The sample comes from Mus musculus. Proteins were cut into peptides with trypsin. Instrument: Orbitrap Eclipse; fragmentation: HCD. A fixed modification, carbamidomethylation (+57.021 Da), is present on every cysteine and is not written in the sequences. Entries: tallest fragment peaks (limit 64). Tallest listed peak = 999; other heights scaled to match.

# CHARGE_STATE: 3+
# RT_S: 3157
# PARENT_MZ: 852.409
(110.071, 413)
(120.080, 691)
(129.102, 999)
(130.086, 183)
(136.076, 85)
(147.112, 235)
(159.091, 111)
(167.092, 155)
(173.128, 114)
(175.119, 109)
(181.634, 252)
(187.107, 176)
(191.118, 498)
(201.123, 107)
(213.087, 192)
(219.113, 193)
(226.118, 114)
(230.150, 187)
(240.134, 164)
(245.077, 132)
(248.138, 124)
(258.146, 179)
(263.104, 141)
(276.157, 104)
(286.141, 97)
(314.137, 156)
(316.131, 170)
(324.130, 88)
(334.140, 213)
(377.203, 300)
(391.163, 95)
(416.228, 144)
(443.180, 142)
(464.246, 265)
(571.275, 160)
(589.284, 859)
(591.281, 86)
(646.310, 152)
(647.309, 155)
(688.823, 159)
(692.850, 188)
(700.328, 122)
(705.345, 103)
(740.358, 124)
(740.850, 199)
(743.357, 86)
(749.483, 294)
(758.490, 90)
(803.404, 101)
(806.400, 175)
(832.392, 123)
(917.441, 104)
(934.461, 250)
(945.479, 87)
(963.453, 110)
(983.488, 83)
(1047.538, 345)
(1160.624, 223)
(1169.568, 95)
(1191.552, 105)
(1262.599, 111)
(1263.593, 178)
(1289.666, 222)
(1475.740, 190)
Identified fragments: no ion series assigned
Sequence: unknown